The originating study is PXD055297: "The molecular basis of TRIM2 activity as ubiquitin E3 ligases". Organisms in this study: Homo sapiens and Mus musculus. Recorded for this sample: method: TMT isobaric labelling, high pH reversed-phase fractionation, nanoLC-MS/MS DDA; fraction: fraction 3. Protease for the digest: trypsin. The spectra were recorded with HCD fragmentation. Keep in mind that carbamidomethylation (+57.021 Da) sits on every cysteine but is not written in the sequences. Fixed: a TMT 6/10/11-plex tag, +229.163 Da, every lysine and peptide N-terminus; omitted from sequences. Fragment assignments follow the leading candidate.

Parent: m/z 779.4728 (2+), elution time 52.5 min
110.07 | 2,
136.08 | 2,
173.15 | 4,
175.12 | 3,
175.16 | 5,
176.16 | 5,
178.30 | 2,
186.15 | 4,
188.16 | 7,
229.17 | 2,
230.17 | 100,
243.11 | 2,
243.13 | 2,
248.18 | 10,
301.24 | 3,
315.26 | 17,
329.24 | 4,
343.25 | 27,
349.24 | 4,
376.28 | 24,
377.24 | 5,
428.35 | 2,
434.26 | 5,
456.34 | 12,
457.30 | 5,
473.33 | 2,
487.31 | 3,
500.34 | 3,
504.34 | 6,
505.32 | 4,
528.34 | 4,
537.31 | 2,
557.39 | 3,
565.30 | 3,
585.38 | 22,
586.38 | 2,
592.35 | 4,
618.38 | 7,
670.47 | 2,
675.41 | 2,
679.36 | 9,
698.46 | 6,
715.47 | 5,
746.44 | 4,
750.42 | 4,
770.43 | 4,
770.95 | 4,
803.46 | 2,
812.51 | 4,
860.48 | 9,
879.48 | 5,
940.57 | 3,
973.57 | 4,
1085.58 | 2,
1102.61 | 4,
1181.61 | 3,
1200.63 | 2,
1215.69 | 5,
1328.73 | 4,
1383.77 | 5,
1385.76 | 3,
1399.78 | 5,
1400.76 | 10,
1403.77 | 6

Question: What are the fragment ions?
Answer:
230.17	tag ion
315.26	a1
343.25	b1
376.28	y1
428.35	a2
456.34	b2
487.31	y2-NH3
504.34	y2
557.39	a3
585.38	b3
618.38	y3
670.47	a4
698.46	b4
746.44	y4
812.51	b5
860.48	y5
940.57	b6
973.57	y6
1085.58	y7-NH3
1102.61	y7
1215.69	y8

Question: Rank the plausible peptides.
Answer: IIEINQNQK, 99%

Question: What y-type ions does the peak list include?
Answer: y1, y2, y3, y4, y5, y6, y7 and y8.